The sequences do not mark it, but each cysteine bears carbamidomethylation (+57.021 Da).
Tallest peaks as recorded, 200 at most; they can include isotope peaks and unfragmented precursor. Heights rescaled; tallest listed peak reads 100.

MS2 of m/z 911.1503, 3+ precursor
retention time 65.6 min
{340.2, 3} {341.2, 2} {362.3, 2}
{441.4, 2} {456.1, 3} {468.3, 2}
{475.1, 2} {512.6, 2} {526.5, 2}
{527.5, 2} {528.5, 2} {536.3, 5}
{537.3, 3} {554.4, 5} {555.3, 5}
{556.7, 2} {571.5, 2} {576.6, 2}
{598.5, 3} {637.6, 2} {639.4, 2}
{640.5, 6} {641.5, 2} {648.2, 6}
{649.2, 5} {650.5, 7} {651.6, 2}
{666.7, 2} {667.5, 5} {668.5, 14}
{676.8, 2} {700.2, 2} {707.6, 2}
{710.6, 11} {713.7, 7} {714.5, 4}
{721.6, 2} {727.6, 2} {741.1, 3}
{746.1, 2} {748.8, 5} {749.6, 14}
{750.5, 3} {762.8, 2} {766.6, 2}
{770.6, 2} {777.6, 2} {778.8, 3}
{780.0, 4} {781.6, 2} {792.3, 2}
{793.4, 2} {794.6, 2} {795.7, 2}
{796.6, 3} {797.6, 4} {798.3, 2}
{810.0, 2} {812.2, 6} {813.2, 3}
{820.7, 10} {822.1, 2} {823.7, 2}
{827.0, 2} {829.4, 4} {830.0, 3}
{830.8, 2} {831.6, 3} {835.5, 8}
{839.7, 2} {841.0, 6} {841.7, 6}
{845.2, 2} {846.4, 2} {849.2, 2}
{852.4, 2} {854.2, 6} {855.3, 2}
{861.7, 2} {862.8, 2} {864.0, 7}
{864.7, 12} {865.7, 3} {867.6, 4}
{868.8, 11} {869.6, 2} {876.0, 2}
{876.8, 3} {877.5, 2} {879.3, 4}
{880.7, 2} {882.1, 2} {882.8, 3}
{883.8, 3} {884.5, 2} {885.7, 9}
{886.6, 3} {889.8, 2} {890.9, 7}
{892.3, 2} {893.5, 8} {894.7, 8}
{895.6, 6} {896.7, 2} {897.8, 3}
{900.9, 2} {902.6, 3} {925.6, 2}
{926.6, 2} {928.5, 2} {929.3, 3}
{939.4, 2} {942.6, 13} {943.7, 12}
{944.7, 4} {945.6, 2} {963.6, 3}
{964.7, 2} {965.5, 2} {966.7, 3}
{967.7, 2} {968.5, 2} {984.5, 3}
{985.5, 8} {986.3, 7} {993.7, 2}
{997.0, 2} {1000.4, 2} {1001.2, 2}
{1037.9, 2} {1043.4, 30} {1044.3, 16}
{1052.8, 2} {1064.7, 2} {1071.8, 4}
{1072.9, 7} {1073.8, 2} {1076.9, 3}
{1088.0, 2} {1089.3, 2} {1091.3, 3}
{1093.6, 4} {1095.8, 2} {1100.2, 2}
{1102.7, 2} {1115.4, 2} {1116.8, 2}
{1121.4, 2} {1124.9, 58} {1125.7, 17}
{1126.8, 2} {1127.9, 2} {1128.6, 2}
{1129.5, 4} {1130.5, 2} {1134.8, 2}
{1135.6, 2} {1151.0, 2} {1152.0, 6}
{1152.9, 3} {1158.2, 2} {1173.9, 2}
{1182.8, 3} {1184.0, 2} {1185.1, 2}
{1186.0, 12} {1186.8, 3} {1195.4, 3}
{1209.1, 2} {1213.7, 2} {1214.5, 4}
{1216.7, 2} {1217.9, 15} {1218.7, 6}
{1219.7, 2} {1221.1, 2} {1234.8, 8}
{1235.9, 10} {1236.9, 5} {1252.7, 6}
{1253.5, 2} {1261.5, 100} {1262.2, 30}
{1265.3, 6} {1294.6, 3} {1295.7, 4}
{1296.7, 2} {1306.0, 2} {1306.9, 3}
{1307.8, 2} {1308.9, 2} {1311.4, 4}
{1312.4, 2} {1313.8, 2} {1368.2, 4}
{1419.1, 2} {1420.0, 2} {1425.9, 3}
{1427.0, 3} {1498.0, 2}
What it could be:
1. GLAGLSEEQVAASVIAYEPIWAIGTGK as its M+1 isotope [0.65]
2. something else [0.35]
Observed mass: 2730.429 Da (M+1 peak)
Peak annotations: 1043.4 is y20-18^2, 942.6 is y9, 885.7 is b9, 1234.8 is y11, 1071.8 is y10, 1425.9 is b15, 886.6 is b9 isotope, 1427.0 is b15 isotope, 362.3 is y4

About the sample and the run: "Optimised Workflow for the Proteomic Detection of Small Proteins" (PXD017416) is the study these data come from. Origin (species): Bacillus subtilis subsp. subtilis str. 168. The sample: strain: 168 trp+; material: cells (intracellular proteins); extract: Lys-C digest; method: LTQ Orbitrap Elite, CID. Dissociation method: CID. MS2 resolution: low (0.5 m/z tolerance).